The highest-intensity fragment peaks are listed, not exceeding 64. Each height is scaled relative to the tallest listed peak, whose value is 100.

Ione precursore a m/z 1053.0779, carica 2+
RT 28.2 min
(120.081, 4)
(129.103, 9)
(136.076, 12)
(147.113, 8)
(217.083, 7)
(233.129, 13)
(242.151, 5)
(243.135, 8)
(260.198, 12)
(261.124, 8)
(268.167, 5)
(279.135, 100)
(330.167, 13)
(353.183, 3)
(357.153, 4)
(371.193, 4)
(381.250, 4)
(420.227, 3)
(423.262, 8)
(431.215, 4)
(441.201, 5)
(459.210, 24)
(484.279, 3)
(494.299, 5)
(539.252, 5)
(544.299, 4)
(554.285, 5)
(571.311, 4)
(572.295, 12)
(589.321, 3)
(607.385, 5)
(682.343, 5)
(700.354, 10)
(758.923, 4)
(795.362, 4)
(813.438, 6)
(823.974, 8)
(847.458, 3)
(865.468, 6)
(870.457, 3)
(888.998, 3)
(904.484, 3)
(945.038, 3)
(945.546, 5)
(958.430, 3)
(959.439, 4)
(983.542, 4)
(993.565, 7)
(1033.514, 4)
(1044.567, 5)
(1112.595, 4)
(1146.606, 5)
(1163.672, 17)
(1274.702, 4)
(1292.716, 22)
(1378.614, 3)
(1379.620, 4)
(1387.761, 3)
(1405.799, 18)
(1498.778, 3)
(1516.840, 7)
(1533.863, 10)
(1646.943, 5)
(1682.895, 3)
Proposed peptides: {"TDLELQIEGLKEELAYLK": "near certain, 99%"}
Error: +5.2 ppm; Explained intensity: 61%; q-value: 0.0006; Order not fixed by the main ion series: T1-D2, G9-L10
Peak annotations: 129.103 y1-H2O | 136.076 Imm-Y | 147.113 y1 | 217.083 b2 | 242.151 LQ internal | 243.135 LE internal | 260.198 y2 | 330.167 b3 | 353.183 ELQ-H2O internal | 371.193 ELQ internal | 423.262 y3 | 431.215 a4 | 441.201 b4-H2O | 459.210 b4 | 484.279 LELQ internal | 494.299 y4 | 544.299 a5 | 554.285 b5-H2O | 572.295 b5 | 607.385 y5 | 682.343 b6-H2O | 700.354 b6 | 758.923 y13-NH3 2+ | 813.438 b7 | 823.974 y14 2+ | 847.458 y7-H2O | 865.468 y7 | 945.038 y16 2+ | 945.546 y16 2+ 13C | 993.565 y8 | 1044.567 prec-NH3 2+ | 1112.595 b10 | 1163.672 y10 | 1274.702 y11-H2O | 1292.716 y11 | 1405.799 y12 | 1498.778 b13 | 1516.840 y13-NH3 | 1533.863 y13 | 1646.943 y14 | 1682.895 b15

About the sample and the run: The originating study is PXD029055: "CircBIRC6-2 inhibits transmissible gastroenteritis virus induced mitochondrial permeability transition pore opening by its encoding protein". The sample comes from Sus scrofa domesticus. Porcine IPEC-J2 cells overexpressing Flag-tagged BIRC6-236aa were infected with the virus. Lysates were immunoprecipitated with anti-Flag or control IgG in two replicates to identify interacting proteins, and one run analysed BIRC6-236aa peptides. Recorded for this sample: strain: IPEC-J2; material: cells; genotype: overexpression of Flag-BIRC6-236aa; treatment: TGEV infection; dose: 1 MOI; time: 12 h after infection; extract: IgG control immunoprecipitate. Enzymatic digestion was performed using trypsin. MS instrument: Orbitrap Fusion Lumos | fragmentation: HCD.